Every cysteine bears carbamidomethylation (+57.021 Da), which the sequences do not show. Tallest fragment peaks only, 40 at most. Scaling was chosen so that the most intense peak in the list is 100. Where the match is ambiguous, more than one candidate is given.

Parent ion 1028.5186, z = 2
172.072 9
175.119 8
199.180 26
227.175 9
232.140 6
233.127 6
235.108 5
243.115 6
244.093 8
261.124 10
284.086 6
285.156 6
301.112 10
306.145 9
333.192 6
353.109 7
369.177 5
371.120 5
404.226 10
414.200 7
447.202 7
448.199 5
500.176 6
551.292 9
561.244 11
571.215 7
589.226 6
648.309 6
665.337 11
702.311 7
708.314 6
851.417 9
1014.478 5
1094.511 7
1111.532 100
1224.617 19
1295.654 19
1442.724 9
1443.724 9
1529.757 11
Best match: LIGNESFALPYWNFATGR, 99%
Modified residues: none | Molecular formula: C97H138N24O26 | Theoretical neutral mass: 2055.0214 Da | Share of listed intensity explained: 87%
Interpreted peaks: 172.072 internal GN, 175.119 y1, 199.180 a2, 227.175 b2, 232.140 y2, 233.127 internal PY-CO, 235.108 internal SF, 244.093 internal NE, 261.124 internal PY, 285.156 internal IGN, 301.112 internal GNE, 306.145 internal SFA, 333.192 y3, 404.226 y4, 414.200 internal IGNE, 447.202 internal PYW, 448.199 internal WNF, 551.292 y5, 561.244 internal PYWN, 648.309 y6-NH3, 665.337 y6, 708.314 internal PYWNF, 851.417 y7, 1014.478 y8, 1094.511 y9-NH3, 1111.532 y9, 1224.617 y10, 1295.654 y11, 1442.724 y12, 1443.724 y12 13C, 1529.757 y13

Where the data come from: Conditions of this sample: run type: standard. Fragmentation was done with HCD. Source: synthetic peptides.